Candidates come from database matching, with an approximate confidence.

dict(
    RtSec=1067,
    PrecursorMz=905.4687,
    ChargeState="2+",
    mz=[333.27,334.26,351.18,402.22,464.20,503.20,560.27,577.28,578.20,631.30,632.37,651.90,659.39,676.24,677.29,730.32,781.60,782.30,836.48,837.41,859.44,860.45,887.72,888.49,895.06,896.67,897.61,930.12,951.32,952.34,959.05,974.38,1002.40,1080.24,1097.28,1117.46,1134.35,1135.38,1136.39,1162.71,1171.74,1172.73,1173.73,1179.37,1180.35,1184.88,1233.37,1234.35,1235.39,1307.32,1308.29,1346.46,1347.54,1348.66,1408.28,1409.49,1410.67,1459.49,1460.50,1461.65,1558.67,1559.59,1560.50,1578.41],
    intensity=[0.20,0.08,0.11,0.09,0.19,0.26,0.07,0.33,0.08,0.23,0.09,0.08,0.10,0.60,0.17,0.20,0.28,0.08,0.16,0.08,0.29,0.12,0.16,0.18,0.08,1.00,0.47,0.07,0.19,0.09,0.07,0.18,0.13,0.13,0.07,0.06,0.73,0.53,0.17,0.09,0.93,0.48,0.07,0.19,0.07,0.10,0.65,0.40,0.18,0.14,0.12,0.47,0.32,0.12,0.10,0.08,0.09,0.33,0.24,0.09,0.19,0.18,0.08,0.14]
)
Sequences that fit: {"HNVLLVC[Carbamidomethyl]DEVQTGLGR": "99%"}
Mods: carbamidomethylation on C7
Monoisotopic mass: 1808.9203 Da
Precursor error: +1.4 ppm
Cleavages seen: 12 of 15
Neutral mass: 1808.923 Da
Order not shown by the fragments: H1-N2, G13-L14, G15-R16
Assignments:
896.67  parent-H2O^2
1134.35  y10
1233.37  y11
676.24  b6
1135.38  y10 iso1
1346.46  y12
1234.35  y11 iso1
577.28  b5
1459.49  y13
1347.54  y12 iso1
859.44  y8
503.20  y5
1460.50  y13 iso1
631.30  y6
730.32  y7
1179.37  b10
951.32  b8
464.20  b4
1558.67  y14
974.38  y9
1559.59  y14 iso1
677.29  b6 iso1
836.48  b7
1578.41  b14
1307.32  b11
1080.24  b9
860.45  y8 iso1
1308.29  b11 iso1
351.18  b3
659.39  b6-NH3
632.37  y6 iso1
402.22  y4
952.34  b8 iso1
837.41  b7 iso1
578.20  b5 iso1
1180.35  b10 iso1
560.27  b5-NH3
1117.46  y10-NH3

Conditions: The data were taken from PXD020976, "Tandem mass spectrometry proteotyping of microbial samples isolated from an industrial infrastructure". Microbial isolates from water of two industrial radionuclide storage pools were cultured and identified by tandem mass spectrometry proteotyping (phylopeptidomics). Each isolate proteome was analysed to determine its taxonomy, with no experimental comparison between conditions. The protease here was trypsin. Measurements were performed with LTQ Orbitrap as the instrument. Low-resolution MS/MS; allow 0.5 m/z on fragment masses.